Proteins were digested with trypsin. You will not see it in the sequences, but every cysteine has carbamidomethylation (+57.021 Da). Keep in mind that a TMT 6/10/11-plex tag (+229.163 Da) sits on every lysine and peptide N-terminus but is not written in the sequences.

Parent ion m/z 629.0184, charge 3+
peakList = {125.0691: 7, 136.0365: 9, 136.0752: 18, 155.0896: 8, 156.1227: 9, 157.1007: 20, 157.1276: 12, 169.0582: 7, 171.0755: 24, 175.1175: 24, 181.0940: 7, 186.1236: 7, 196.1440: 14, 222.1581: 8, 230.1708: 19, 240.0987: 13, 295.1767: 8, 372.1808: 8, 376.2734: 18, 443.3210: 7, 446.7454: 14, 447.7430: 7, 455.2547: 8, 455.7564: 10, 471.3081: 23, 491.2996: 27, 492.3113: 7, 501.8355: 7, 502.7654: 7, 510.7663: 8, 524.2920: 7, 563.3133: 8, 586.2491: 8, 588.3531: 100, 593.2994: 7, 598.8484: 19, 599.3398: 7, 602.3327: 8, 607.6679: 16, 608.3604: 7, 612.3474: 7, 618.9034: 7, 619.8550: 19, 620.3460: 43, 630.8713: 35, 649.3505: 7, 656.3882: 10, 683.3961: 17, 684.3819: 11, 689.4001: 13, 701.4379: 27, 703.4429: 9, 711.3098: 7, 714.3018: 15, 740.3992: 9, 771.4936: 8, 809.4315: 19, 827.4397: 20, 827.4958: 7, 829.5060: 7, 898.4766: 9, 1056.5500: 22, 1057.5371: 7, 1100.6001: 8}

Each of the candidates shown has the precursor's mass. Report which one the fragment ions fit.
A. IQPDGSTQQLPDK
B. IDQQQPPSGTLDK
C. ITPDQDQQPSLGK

Chosen: A (IQPDGSTQQLPDK).

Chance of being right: 99%
Assignments:
376.2734,y1
491.2996,y2
588.3531,y3
701.4379,y4
829.5060,y5
471.3081,b2
683.3961,b4
740.3992,b5
827.4397,b6
1056.5500,b8
809.4315,b6-H2O
443.3210,a2
230.1708,cleaved tag